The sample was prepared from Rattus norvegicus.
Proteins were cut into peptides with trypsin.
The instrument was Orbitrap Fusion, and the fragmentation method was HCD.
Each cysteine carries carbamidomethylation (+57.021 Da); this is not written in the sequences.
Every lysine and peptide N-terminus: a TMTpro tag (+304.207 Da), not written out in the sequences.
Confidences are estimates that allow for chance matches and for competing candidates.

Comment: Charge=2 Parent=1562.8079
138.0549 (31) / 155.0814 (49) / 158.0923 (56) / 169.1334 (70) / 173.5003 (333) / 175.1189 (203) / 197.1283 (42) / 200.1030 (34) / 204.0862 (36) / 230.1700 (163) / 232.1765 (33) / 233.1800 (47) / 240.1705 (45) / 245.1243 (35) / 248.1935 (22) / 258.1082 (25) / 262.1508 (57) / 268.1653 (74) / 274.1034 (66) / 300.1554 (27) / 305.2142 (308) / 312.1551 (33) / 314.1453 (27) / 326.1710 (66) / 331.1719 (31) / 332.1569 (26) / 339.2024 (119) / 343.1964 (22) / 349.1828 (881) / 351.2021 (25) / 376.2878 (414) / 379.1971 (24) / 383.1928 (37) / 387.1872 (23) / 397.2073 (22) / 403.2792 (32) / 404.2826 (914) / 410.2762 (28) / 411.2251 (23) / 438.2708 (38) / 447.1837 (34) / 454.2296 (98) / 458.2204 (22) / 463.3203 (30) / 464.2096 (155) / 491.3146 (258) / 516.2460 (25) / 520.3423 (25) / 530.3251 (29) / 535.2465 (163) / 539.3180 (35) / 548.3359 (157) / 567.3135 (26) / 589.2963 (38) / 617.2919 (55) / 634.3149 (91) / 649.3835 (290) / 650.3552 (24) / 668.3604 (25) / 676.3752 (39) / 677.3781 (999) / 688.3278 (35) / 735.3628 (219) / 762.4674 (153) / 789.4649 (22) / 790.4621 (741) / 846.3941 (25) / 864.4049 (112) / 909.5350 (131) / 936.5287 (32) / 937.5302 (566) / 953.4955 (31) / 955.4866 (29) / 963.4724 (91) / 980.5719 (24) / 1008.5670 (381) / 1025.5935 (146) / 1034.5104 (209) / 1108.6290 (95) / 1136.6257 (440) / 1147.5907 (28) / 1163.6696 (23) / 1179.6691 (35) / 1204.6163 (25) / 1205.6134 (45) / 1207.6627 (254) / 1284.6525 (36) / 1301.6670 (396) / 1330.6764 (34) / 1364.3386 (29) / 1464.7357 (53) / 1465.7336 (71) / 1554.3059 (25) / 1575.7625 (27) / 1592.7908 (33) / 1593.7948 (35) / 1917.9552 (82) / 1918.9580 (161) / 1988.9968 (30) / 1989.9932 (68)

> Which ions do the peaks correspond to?
175.1189 y1 +R | 262.1508 y2 +S | 349.1828 y3 +S | 464.2096 y4 +D | 535.2465 y5 +A | 634.3149 y6 +V | 735.3628 y7 +T | 864.4049 y8 +E | 963.4724 y9 +V | 1034.5104 y10 +A | 1147.5907 y11 +I | 1204.6163 y12 +G | 1301.6670 y13 +P | 1464.7357 y14 +Y | 1592.7908 y15 +Q | 1917.9552 y18 +PVE | 1988.9968 y19 +A | 404.2826 b1 +V | 491.3146 b2 +S | 548.3359 b3 +G | 677.3781 b4 +E | 790.4621 b5 +L | 937.5302 b6 +F | 1008.5670 b7 +A | 1136.6257 b8 +Q | 1207.6627 b9 +A | 158.0923 y1-NH3 | 245.1243 y2-NH3 | 331.1719 y3-H2O | 332.1569 y3-NH3 | 447.1837 y4-NH3 | 617.2919 y6-NH3 | 846.3941 y8-H2O | 1284.6525 y13-NH3 | 1575.7625 y15-NH3 | 530.3251 b3-H2O | 376.2878 a1 | 463.3203 a2 | 520.3423 a3 | 649.3835 a4 | 762.4674 a5 | 909.5350 a6 | 980.5719 a7 | 1108.6290 a8 | 1179.6691 a9 | 1554.3059 prec-NH3^2+ | 155.0814 int(PG) | 169.1334 int(PV-CO) | 197.1283 int(PV) | 200.1030 int(AQ) | 258.1082 int(EQ) | 268.1653 int(APV) | 274.1034 int(SGE) | 300.1554 int(GEL) | 326.1710 int(PVE) | 339.2024 int(PGIA) | 387.1872 int(SGEL) | 397.2073 int(APVE) | 438.2708 int(PGIAV) | 454.2296 int(PVEQ) | 567.3135 int(PGIAVE) | 305.2142 cleaved tag | 1465.7336 y14 isotope | 1593.7948 y15 isotope | 1918.9580 y18 isotope | 1989.9932 y19 isotope

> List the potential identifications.
VSGELFAQAPVEQYPGIAVETVADSSR [99%]

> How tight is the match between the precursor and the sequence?
Theoretical m/z = 1562.8097, thus error = -1.2 ppm.